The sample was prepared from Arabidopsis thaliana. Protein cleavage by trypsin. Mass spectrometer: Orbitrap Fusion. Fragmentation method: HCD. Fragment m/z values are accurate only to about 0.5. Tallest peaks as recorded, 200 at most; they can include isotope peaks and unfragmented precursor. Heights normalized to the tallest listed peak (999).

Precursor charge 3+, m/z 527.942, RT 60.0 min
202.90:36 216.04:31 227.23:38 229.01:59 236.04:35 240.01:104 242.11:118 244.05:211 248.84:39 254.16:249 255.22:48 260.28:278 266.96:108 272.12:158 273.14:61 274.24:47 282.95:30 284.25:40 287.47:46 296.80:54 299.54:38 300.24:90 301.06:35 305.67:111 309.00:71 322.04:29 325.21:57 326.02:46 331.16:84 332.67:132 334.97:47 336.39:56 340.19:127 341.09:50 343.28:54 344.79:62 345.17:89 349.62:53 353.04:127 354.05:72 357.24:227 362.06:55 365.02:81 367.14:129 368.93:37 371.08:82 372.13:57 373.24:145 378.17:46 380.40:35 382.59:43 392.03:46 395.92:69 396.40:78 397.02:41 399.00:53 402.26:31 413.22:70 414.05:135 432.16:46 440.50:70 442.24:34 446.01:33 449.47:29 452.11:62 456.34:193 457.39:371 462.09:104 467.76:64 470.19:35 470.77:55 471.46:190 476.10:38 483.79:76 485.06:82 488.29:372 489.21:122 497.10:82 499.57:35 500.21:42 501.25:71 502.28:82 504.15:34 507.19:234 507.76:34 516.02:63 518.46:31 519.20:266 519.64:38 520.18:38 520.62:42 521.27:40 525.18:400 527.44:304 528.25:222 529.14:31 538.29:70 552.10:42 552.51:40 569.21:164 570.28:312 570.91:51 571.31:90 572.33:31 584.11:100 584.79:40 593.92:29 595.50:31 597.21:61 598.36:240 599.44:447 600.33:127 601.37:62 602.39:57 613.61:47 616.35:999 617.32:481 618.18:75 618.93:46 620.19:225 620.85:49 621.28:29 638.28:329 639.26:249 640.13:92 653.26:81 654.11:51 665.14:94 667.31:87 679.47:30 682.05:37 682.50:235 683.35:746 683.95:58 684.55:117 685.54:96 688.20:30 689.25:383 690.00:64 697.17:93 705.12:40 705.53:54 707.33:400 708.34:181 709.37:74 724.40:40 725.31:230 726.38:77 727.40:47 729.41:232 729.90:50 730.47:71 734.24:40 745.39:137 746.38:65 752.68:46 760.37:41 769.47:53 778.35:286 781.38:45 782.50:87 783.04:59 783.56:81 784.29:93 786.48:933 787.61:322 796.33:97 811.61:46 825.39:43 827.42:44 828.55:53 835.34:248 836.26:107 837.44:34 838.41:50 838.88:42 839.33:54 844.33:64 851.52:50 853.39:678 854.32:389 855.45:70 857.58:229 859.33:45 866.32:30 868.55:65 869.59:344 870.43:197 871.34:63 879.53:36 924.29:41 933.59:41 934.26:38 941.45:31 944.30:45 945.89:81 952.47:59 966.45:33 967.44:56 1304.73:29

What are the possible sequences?
EEHELSAGIQDLLK
Confidence: 99%

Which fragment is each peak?
260.28 (y2), 373.24 (y3), 488.29 (y4), 616.35 (y5), 729.41 (y6), 786.48 (y7), 857.58 (y8), 525.18 (b4), 638.28 (b5), 725.31 (b6), 796.33 (b7), 853.39 (b8), 966.45 (b9), 598.36 (y5-H2O), 507.19 (b4-H2O), 707.33 (b6-H2O), 778.35 (b7-H2O), 835.34 (b8-H2O), 489.21 (y4 iso1), 617.32 (y5 iso1), 708.34 (b6-H2O iso1), 726.38 (b6 iso1), 787.61 (y7 iso1), 836.26 (b8-H2O iso1), 854.32 (b8 iso1)

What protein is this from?
RNA polymerase sigma factor sigB (SIGB, O22056), residues 277 to 290 (shared; other genes: 2).